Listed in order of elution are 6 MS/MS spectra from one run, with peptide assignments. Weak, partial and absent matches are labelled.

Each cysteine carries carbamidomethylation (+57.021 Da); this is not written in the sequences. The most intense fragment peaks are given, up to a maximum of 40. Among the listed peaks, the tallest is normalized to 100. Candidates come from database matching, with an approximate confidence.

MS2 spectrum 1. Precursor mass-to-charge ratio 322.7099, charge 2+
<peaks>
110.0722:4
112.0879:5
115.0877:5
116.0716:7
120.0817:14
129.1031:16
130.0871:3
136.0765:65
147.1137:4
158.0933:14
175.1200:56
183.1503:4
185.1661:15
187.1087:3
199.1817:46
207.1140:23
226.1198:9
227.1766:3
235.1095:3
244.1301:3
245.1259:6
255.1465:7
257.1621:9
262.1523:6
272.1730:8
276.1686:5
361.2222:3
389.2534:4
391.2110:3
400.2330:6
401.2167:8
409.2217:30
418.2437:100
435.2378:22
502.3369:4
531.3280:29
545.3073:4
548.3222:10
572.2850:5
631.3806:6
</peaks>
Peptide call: unknown

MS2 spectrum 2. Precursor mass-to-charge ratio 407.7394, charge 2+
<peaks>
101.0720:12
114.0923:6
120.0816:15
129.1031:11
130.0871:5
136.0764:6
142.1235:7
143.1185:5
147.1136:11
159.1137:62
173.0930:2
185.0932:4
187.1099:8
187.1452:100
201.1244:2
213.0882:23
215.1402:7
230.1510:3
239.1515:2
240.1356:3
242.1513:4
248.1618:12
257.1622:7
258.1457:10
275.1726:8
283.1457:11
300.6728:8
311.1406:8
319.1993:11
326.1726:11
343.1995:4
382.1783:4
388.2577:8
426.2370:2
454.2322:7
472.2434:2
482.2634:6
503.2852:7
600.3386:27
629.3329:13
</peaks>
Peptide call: TIPDIQK
Certainty: 90%
Elemental formula: C36H63N9O12
Fragment ions: 101.0720 (immonium Q) | 129.1031 (y1-H2O) | 130.0871 (y1-NH3) | 147.1136 (y1) | 185.0932 (internal PD-CO) | 187.1452 (a2) | 213.0882 (internal PD) | 215.1402 (b2) | 242.1513 (internal IQ) | 257.1622 (y2-H2O) | 258.1457 (y2-NH3) | 275.1726 (y2) | 300.6728 (y5++) | 326.1726 (internal IPD) | 388.2577 (y3) | 454.2322 (internal PDIQ) | 503.2852 (y4) | 600.3386 (y5)

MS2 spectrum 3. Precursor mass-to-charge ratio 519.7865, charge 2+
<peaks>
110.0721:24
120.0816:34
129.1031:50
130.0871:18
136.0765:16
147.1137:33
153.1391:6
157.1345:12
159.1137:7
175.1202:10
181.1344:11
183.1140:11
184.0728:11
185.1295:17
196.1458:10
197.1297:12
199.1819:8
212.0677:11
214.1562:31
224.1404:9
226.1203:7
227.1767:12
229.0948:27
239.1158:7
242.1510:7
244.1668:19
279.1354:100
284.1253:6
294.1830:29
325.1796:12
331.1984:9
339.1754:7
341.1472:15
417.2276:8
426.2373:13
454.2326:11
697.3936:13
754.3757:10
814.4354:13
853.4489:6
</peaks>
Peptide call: NNLPADGIPK
Certainty: 80%
Fragment ions: 129.1031 (y1-H2O) | 130.0871 (y1-NH3) | 147.1137 (y1) | 212.0677 (b2-NH3) | 229.0948 (b2) | 244.1668 (y2) | 697.3936 (y7)

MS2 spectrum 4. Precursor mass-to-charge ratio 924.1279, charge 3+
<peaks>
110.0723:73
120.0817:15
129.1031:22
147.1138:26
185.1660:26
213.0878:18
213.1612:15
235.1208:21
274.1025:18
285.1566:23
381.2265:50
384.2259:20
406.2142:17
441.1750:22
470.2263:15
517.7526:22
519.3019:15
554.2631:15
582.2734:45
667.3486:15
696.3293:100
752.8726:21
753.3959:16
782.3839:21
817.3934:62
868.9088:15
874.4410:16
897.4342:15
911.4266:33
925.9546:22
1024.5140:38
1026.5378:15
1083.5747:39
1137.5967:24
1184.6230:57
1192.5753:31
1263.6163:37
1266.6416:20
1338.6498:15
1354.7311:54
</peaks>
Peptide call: no confident match

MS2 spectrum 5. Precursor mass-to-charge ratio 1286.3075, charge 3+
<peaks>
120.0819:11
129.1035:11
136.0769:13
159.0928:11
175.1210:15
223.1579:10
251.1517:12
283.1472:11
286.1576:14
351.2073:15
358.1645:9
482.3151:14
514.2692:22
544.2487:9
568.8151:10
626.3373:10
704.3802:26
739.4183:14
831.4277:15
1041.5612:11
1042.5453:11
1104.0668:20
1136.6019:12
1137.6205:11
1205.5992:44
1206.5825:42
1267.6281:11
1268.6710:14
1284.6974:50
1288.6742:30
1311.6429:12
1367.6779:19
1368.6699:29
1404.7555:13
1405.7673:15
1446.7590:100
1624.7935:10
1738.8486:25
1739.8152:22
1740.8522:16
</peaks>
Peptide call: unassigned

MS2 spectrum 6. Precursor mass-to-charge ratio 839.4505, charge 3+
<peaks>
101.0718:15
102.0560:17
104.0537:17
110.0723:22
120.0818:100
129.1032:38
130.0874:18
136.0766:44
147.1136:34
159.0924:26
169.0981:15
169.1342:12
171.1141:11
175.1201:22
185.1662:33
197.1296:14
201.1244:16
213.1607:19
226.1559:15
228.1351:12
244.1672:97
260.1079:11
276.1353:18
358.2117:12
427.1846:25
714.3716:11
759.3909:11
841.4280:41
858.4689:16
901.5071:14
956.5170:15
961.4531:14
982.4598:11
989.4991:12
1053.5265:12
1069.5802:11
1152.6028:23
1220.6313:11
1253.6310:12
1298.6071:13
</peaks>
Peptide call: unidentified

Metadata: The sample originates from Candida albicans. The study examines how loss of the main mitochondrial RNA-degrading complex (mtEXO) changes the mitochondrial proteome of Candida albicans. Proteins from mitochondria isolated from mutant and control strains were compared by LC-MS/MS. Experimental condition: material: isolated mitochondria; extract: FASP trypsin digest. Proteins were proteolysed with trypsin. Acquired on LTQ Orbitrap Elite with HCD.